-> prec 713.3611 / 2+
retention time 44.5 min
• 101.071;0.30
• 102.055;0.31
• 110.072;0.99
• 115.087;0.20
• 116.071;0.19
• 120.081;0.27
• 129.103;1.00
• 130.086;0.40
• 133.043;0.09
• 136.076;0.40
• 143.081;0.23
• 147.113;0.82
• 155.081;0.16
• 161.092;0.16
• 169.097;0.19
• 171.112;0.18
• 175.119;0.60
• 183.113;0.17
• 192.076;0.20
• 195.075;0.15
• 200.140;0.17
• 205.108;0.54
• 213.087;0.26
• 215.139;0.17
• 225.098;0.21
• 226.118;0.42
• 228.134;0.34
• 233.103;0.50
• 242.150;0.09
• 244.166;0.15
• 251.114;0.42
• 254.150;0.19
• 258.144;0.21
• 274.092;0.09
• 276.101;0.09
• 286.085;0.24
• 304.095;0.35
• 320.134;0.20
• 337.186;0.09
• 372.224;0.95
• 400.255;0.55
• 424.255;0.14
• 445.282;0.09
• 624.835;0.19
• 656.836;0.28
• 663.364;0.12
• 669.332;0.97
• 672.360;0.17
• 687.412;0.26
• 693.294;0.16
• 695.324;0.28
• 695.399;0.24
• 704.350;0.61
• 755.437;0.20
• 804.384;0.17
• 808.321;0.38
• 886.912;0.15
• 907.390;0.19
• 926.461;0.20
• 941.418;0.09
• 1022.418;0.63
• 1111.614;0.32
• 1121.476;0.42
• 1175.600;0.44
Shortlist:
  (ac)-AHSSM(ox)VGVNLPQK	0.75
Measured neutral mass: 1424.708 Da
Interpreted peaks:
• 101.071;0.30 [imm(Q)]
• 102.055;0.31 [?]
• 110.072;0.99 [imm(H)]
• 115.087;0.20 [?]
• 116.071;0.19 [?]
• 120.081;0.27 [?]
• 129.103;1.00 [y1-H2O]
• 130.086;0.40 [y1-NH3]
• 133.043;0.09 [?]
• 136.076;0.40 [?]
• 143.081;0.23 [?]
• 147.113;0.82 [y1]
• 155.081;0.16 [?]
• 161.092;0.16 [?]
• 169.097;0.19 [?]
• 171.112;0.18 [?]
• 175.119;0.60 [?]
• 183.113;0.17 [?]
• 192.076;0.20 [?]
• 195.075;0.15 [?]
• 200.140;0.17 [?]
• 205.108;0.54 [?]
• 213.087;0.26 [?]
• 215.139;0.17 [?]
• 225.098;0.21 [?]
• 226.118;0.42 [?]
• 228.134;0.34 [?]
• 233.103;0.50 [b2-H2O]
• 242.150;0.09 [?]
• 244.166;0.15 [?]
• 251.114;0.42 [b2]
• 254.150;0.19 [?]
• 258.144;0.21 [y2-NH3]
• 274.092;0.09 [?]
• 276.101;0.09 [?]
• 286.085;0.24 [?]
• 304.095;0.35 [?]
• 320.134;0.20 [b3-H2O]
• 337.186;0.09 [?]
• 372.224;0.95 [y3]
• 400.255;0.55 [?]
• 424.255;0.14 [internal-VNLP]
• 445.282;0.09 [?]
• 624.835;0.19 [y12-CH4SO(2+)]
• 656.836;0.28 [y12(2+)]
• 663.364;0.12 [?]
• 669.332;0.97 [?]
• 672.360;0.17 [?]
• 687.412;0.26 [?]
• 693.294;0.16 [?]
• 695.324;0.28 [?]
• 695.399;0.24 [?]
• 704.350;0.61 [precursor-H2O(2+)]
• 755.437;0.20 [y7]
• 804.384;0.17 [?]
• 808.321;0.38 [?]
• 886.912;0.15 [?]
• 907.390;0.19 [?]
• 926.461;0.20 [?]
• 941.418;0.09 [b9]
• 1022.418;0.63 [?]
• 1111.614;0.32 [y11-CH4SO]
• 1121.476;0.42 [?]
• 1175.600;0.44 [y11]

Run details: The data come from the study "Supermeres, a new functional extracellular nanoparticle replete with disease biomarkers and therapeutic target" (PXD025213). Organism(s): Homo sapiens. Protease: trypsin. Spectra were recorded on Q Exactive Plus using HCD fragmentation.